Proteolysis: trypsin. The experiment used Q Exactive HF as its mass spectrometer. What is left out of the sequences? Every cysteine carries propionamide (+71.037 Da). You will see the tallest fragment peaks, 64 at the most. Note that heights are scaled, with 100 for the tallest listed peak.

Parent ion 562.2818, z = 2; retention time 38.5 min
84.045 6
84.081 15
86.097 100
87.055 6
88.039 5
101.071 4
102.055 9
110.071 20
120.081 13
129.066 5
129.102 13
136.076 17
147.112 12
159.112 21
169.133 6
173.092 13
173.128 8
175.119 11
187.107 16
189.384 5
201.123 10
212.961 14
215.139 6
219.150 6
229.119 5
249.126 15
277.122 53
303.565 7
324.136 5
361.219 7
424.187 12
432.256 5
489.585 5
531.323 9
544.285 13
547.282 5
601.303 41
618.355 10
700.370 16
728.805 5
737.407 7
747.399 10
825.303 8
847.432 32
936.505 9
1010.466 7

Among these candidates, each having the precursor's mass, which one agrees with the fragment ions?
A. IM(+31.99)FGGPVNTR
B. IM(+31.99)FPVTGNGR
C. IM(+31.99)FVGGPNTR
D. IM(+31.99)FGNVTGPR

Candidate C. Count the b and y ions that match: 6 for A, 6 for B, 8 for C and 6 for D.

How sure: 90%
Peak assignments:
mz,ion
175.119,y1
544.285,y5
601.303,y6
700.370,y7
847.432,y8
1010.466,y9
277.122,b2
424.187,b3
249.126,a2
86.097,immonium L/I
87.055,immonium N
120.081,immonium F